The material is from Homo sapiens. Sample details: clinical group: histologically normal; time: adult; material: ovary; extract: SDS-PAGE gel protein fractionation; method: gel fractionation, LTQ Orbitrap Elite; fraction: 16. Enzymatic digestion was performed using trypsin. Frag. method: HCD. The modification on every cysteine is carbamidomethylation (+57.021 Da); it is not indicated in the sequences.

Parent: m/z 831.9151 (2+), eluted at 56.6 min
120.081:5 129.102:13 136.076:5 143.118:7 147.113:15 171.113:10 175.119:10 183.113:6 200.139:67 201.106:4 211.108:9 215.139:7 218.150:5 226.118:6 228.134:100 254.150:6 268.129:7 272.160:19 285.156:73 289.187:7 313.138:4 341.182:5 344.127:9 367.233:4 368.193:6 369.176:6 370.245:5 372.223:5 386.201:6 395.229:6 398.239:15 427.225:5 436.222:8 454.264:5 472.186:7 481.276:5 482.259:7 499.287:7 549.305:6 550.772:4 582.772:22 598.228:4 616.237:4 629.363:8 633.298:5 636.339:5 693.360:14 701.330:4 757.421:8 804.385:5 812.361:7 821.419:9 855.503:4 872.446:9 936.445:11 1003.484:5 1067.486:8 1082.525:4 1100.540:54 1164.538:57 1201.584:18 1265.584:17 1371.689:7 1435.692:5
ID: NLGLTPMDQGSLM(ox)AAK
ID confidence: 0.99
Theoretical neutral mass: 1661.8117 Da | Matched intensity: 86% | Measured neutral mass: 1661.816 Da | Order taken from the database: N1-L2
Identified fragments:
147.113	y1 +K
218.150	y2 +A
289.187	y3 +A
436.222	y4 +M(ox)
549.305	y5 +L
636.339	y6 +S
693.360	y7 +G
821.419	y8 +Q
936.445	y9 +D
1067.486	y10 +M
1164.538	y11 +P
582.772	y11^2
1265.584	y12 +T
633.298	y12^2
1435.692	y14 +GL
228.134	b2 +NL
285.156	b3 +G
398.239	b4 +L
499.287	b5 +T
129.102	y1-H2O
272.160	y3-NH3
372.223	y4-CH4SO
629.363	y7-CH4SO
757.421	y8-CH4SO
804.385	y8-NH3
872.446	y9-CH4SO
1003.484	y10-CH4SO
1100.540	y11-CH4SO
550.772	y11-CH4SO^2
1201.584	y12-CH4SO
1371.689	y14-CH4SO
211.108	b2-NH3
268.129	b3-NH3
481.276	b5-H2O
482.259	b5-NH3
200.139	a2
370.245	a4
143.118	internal-LG-CO
171.113	internal-LG
215.139	internal-LT
344.127	internal-PMD
386.201	internal-QGSL
472.186	internal-PMDQ
616.237	internal-PMDQGS